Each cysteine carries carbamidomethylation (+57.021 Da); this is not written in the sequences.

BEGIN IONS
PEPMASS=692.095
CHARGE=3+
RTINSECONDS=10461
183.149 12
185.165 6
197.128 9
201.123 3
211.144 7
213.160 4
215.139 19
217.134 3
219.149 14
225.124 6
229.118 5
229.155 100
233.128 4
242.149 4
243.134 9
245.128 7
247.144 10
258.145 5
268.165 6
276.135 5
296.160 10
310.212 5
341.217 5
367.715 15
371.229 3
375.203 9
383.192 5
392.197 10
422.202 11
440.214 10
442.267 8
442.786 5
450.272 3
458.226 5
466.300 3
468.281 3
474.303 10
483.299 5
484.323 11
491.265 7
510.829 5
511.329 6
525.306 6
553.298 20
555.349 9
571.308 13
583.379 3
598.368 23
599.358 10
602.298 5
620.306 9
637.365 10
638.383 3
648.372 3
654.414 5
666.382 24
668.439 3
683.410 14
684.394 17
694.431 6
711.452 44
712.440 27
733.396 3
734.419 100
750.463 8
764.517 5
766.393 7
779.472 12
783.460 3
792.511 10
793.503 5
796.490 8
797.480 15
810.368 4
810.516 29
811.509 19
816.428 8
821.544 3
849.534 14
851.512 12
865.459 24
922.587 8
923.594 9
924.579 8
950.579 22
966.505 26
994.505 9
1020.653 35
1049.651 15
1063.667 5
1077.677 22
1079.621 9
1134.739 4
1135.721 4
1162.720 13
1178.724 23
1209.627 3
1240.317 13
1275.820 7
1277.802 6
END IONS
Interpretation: Q[Deamidated]LASGLLLVTGPLVLNRVPL
Confidence: high, 99%
Share of listed intensity explained: 46% | Cleavages seen: 14 of 19 | Taxon: Homo sapiens | Measured neutral mass: 2073.263 Da | Order not fixed by the main ion series: Q1-L2, A3-G5, R17-V18, P19-L20
Assignments: 229.155 y_2+, 711.452 y_6+, 1020.653 y_9+, 810.516 y_7+, 666.382 b_7-H2O+, 598.368 y_5+, 1178.724 y_11+, 1077.677 y_10+, 553.298 b_6-H2O+, 215.139 a_2+, 684.394 b_7+, 797.480 b_8+, 571.308 b_6+, 779.472 b_8-H2O+, 484.323 y_4+, 440.214 b_5-H2O+, 296.160 b_3-H2O+, 243.134 b_2+, 923.594 y_8+, 197.128 int(VP), 211.144 y_2-H2O+, 1277.802 y_12+, 511.329 y_9++ isotope, 185.165 int(LV-CO), 225.124 b_2-H2O+, 268.165 int(GPL), 694.431 y_6-NH3+, 510.829 y_9++, 258.145 int(SGL), 793.503 y_7-NH3+, 310.212 y_3-H2O+, 383.192 b_4-H2O+, 458.226 b_5+, 213.160 int(LV), 371.229 int(SGLL), 201.123 int(VT)

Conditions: Organism of origin: Homo sapiens. Experimental condition: run type: fraction series; material: cell lysate tryptic digest; method: 2D SCX-RP UHPLC-MS/MS, long gradients; fraction: SCX 50 mM salt step. Spectra were acquired by HCD fragmentation.